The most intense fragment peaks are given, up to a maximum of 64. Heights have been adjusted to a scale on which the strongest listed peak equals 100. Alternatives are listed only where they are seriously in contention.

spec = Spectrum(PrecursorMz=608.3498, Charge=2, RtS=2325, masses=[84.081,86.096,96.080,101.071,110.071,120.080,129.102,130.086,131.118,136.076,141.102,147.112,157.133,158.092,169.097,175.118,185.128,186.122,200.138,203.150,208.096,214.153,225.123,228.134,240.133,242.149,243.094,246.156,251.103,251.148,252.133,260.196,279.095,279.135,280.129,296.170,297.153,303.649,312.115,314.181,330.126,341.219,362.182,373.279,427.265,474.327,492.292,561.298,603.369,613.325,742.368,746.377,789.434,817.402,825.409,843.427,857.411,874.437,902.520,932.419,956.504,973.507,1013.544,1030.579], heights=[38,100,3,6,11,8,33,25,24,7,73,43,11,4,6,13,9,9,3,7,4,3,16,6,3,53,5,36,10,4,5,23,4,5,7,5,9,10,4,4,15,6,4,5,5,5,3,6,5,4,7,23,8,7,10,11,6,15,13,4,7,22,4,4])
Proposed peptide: K(+57.02)QLADETLLK (confidence 90%)
Calculated mass: 1214.6871 Da; Mass error: -1.6 ppm; Cleavages seen: 8 of 9; Protein's organism: Homo sapiens; Observed mass: 1214.685 Da; Order taken from the database: A4-D5
Labelled peaks: 147.112 y1; 260.196 y2; 373.279 y3; 474.327 y4; 603.369 y5; 789.434 y7; 902.520 y8; 1030.579 y9; 314.181 b2; 427.265 b3; 613.325 b5; 742.368 b6; 843.427 b7; 956.504 b8; 129.102 y1-H2O; 130.086 y1-NH3; 1013.544 y9-NH3; 296.170 b2-H2O; 297.153 b2-NH3; 825.409 b7-H2O; 84.081 Imm-K-NH3; 86.096 Imm-L/I; 101.071 Imm-Q

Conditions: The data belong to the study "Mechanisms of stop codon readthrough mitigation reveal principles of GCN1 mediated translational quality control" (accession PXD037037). Organisms in this study: Caenorhabditis elegans and Homo sapiens. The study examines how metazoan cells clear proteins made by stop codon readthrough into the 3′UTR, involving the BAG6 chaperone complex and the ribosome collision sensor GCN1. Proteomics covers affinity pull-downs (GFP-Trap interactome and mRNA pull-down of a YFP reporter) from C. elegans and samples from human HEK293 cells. The peptides result from digestion with trypsin. Instrument used: Q Exactive HF. Fragmentation used: HCD.